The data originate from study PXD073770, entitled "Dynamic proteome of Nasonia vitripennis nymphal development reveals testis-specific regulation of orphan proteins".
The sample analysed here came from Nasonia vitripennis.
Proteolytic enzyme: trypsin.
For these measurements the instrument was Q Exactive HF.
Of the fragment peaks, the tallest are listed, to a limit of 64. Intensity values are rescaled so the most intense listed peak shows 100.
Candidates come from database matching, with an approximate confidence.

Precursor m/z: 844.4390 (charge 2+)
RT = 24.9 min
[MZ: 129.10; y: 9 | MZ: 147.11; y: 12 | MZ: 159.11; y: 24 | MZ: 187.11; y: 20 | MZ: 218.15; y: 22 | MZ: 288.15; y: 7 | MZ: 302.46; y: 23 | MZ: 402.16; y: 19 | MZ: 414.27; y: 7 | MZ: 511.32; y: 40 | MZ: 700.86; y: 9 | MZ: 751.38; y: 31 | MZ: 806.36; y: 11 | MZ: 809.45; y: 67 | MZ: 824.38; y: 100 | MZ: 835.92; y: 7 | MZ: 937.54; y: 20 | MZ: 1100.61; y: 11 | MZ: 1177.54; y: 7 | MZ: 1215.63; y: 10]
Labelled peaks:
y1 +K: 147.11
y2 +A: 218.15
y4 +PV: 414.27
y5 +P: 511.32
y8 +PNS: 809.45
y9 +K: 937.54
y10 +Y: 1100.61
y11 +D: 1215.63
y13++ +GQ: 700.86
y14++ +T: 751.38
b2 +SV: 187.11
b3 +T: 288.15
b11: 1177.54
y1-H2O: 129.10
a2: 159.11
precursor-NH3++: 835.92
internal TGQD: 402.16
Sequence: SVTGQDYKPNSPPVAK
P(correct): 99%
Could also be: -
Modified residues: none; Elemental formula: C74H118N20O25; Monoisotopic mass: 1686.8577 Da; Matched intensity: 71%; Bond coverage: 10 of 15; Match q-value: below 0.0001; From protein: Bifunctional glutamate/proline--tRNA ligase (A0A7M7QFY7); Location: 800-815; Observed mass: 1686.863 Da; Order not fixed by the main ion series: S1-V2, G4-Q5, P9-S11, P13-V14